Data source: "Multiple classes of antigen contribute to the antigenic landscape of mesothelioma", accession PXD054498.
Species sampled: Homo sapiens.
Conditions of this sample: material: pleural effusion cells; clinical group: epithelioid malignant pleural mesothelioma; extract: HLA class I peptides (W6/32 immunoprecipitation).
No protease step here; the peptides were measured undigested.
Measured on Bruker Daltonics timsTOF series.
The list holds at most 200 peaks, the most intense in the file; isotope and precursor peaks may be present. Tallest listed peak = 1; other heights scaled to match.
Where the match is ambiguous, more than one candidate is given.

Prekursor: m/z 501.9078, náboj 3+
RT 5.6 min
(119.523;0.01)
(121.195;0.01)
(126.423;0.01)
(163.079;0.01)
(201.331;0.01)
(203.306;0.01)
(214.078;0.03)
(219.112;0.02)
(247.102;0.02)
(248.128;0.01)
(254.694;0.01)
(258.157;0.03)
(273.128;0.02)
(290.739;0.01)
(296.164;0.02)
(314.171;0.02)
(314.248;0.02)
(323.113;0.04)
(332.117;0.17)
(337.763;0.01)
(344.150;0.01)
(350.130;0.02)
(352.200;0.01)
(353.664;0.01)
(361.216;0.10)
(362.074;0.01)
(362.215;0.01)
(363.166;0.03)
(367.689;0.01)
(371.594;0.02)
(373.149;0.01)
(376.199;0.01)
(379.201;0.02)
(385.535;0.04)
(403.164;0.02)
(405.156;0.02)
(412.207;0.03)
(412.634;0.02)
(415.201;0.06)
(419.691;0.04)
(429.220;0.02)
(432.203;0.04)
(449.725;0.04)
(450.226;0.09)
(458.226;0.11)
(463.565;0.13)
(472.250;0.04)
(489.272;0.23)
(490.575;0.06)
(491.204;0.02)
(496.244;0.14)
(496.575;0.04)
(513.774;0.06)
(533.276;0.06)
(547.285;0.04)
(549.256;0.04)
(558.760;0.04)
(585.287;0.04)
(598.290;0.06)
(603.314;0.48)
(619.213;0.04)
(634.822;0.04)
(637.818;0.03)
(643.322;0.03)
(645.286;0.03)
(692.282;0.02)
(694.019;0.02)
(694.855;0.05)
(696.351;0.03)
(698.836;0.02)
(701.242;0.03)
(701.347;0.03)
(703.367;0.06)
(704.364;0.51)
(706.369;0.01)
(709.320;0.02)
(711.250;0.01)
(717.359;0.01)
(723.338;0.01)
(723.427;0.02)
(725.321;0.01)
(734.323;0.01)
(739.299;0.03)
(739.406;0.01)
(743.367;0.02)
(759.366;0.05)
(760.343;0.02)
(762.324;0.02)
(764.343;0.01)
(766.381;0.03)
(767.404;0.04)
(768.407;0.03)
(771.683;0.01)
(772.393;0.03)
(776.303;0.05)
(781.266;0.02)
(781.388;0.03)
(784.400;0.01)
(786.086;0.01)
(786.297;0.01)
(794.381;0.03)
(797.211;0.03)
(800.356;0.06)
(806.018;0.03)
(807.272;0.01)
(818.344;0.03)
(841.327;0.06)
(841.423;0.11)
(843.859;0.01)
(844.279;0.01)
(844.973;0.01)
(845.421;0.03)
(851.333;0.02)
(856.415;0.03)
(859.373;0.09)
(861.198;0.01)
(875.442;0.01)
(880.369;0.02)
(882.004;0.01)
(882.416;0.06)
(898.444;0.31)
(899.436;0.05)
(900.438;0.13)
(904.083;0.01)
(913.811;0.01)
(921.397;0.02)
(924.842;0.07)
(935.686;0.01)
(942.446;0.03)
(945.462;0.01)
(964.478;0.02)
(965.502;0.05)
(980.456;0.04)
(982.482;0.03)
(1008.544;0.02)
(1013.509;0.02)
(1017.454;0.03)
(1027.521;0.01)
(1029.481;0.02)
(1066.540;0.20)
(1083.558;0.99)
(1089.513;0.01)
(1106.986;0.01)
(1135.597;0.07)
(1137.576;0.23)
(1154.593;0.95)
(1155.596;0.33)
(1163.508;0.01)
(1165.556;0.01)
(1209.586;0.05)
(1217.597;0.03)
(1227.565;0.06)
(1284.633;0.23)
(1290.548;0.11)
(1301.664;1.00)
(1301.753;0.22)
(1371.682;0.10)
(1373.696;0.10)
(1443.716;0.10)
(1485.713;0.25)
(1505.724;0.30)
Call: DSFAGKGHTNQVSR
How sure: 99%
Modifications: none | Monoisotopic mass: 1502.7226 Da | Precursor mass error: -14.0 ppm | Matched intensity: 60% | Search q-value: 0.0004 | From protein: WD repeat-containing protein 1 (WDR1, O75083) | Species: Homo sapiens | Order not fixed by the main ion series: V12-R14
Peaks accounted for:
- int FA, 219.112
- b3-H2O, 332.117
- int TNQ, 344.150
- b3, 350.130
- y3, 361.216
- y3+i, 362.215
- int SFAG, 363.166
- y11(3+), 385.535
- b4-H2O, 403.164
- y7-H2O(2+), 412.207
- y8(2+), 449.725
- y13(3+), 463.565
- y4-NH3, 472.250
- y4, 489.272
- y9(2+), 513.774
- y10-H2O(2+), 533.276
- y5, 603.314
- b7-H2O, 645.286
- y13(2+), 694.855
- y6, 704.364
- b8, 800.356
- y7, 841.423
- y8, 898.444
- y8+i, 899.436
- y10-NH3, 1066.540
- y10, 1083.558
- y11-NH3, 1137.576
- y11, 1154.593
- y11+i, 1155.596
- y12-NH3, 1284.633
- y12, 1301.664
- y13-NH3, 1371.682